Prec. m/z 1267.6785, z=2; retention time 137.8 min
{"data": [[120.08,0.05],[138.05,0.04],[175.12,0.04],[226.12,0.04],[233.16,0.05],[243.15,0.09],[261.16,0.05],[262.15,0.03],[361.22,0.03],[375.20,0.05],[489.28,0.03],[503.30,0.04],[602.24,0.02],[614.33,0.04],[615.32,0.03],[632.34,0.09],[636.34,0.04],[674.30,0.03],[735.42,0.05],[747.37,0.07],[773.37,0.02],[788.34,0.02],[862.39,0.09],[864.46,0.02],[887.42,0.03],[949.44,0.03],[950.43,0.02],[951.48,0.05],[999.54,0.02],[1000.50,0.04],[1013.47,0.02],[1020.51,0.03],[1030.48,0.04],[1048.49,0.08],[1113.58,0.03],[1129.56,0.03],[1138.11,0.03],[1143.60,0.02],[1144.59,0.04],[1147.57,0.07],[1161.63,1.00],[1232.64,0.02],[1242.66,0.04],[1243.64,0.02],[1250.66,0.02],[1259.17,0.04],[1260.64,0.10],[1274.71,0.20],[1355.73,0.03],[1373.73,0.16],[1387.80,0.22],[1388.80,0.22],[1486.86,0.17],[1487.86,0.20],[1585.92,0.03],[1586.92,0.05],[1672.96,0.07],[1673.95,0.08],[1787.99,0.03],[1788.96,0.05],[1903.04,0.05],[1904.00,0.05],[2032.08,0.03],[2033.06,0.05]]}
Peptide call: FLNKEDDSVVLIPLSEVFQVSR
Match probability: 99%
PTMs: none
Formula: C115H184N28O36
Theoretical neutral mass: 2533.3428 Da
Mass error: -0.1 ppm
Fragment matches: y1 at 175.12 | y2 at 262.15 | y3 at 361.22 | y4 at 489.28 | y5 at 636.34 | y6 at 735.42 | y7 at 864.46 | y8 at 951.48 | y10 at 1161.63 | y11 at 1274.71 | y12 at 1387.80 | y13 at 1486.86 | y14 at 1585.92 | y15 at 1672.96 | y16 at 1787.99 | y17 at 1903.04 | y18 at 2032.08 | b2 at 261.16 | b3 at 375.20 | b4 at 503.30 | b5 at 632.34 | b6 at 747.37 | b7 at 862.39 | b8 at 949.44 | b9 at 1048.49 | b10 at 1147.57 | b11 at 1260.64 | b12 at 1373.73 | y10-18 at 1143.60 | y10-17 at 1144.59 | b2-18 at 243.15 | b5-18 at 614.33 | b9-18 at 1030.48 | b10-18 at 1129.56 | b12-18 at 1355.73 | a2 at 233.16 | a11 at 1232.64 | prec-17^2 at 1259.17 | immonium F at 120.08 | y12 13C at 1388.80 | y13 13C at 1487.86 | y14 13C at 1586.92 | y15 13C at 1673.95

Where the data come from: The origin of the sample is Mus musculus. Sample conditions: genotype: wild type; material: heart; extract: integral membrane fraction (carbonate-extracted); time: adult. Protein cleavage by trypsin.